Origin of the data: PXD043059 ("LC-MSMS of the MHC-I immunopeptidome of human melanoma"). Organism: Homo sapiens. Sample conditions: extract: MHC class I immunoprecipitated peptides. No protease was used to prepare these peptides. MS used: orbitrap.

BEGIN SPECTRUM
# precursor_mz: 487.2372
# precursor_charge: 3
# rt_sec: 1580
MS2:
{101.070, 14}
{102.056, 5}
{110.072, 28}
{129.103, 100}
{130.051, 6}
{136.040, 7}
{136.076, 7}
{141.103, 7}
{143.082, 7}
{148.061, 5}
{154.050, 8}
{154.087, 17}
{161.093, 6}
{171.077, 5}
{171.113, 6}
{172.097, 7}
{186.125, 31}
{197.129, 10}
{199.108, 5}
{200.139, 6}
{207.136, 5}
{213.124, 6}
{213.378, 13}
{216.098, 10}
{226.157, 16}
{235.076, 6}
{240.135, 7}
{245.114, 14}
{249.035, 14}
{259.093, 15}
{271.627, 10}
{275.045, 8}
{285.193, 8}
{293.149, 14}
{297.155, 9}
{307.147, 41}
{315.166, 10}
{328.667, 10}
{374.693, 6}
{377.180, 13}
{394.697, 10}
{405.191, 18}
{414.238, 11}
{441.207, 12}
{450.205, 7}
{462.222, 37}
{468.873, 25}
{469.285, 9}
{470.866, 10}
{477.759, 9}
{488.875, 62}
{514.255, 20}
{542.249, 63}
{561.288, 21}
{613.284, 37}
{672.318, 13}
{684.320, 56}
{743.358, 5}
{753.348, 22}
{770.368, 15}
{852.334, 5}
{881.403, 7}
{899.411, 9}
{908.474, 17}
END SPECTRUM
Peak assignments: y_1 +E at 148.061; y_4 +GKE at 462.222; y_5 +V at 561.288; b_4 at 405.191; b_5 +H at 542.249; b_5(2+) at 271.627; b_6 +A at 613.284; b_6(2+) at 307.147; b_7 +A at 684.320; b_9 +SQ at 899.411; b_9(2+) at 450.205; y_1-H2O at 130.051; y_2-H2O at 259.093; y_6-NH3 at 672.318; b_8-H2O at 753.348; b_8-H2O(2+) at 377.180; b_9-H2O at 881.403; b_9-H2O(2+) at 441.207; a_3 at 240.135; a_5 at 514.255; AA internal at 143.082; GK internal at 186.125; SQ internal at 216.098; VGK internal at 285.193; SQV-H2O internal at 297.155; SQV internal at 315.166; VGKE internal at 414.238; imm. Q at 101.070; imm. E at 102.056; imm. H at 110.072
Proposed peptide: [Gln->pyro-Glu]-QGVHHAASQVGKEE, 99%
Error: +3.2 ppm
Matched intensity: 54%
Backbone bonds with an ion: 7 of 13
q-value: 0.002
Observed mass: 1458.690 Da